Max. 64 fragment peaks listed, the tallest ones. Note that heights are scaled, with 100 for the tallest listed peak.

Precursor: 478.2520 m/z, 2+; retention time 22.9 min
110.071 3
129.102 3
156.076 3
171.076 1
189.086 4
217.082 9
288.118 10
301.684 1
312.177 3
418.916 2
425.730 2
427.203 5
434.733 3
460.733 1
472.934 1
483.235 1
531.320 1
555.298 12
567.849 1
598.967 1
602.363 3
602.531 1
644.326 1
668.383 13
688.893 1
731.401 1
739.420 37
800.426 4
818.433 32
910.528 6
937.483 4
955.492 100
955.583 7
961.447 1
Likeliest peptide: SEALKDRH (confidence 0.99)
Elemental formula: C39H66N14O14
Mass error: +1.2 ppm
Explained intensity: 74%
Backbone bonds with an ion: 7 of 7
Protein match: Cytoplasmic dynein 1 heavy chain 1 (DYNC1H1, Q14204)
Residues: 1405-1412
Species: Homo sapiens
Order not fixed by the main ion series: none
Peaks accounted for:
110.071 → imm H
156.076 → y1
189.086 → a2
217.082 → b2
288.118 → b3
312.177 → y2
425.730 → y7-H2O++
427.203 → y3
434.733 → y7++
555.298 → y4
644.326 → b6
668.383 → y5
739.420 → y6
800.426 → b7
955.492 → prec

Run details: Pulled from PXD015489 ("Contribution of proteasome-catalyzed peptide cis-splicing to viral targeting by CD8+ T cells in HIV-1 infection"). Origin (species): Homo sapiens. The sample: strain: C8166; material: T cell line cells; treatment: uninfected; extract: HLA class I-bound peptides (W6/32 immunoprecipitation). No protease was added before measurement. The mass spectrometer was Orbitrap Fusion Lumos.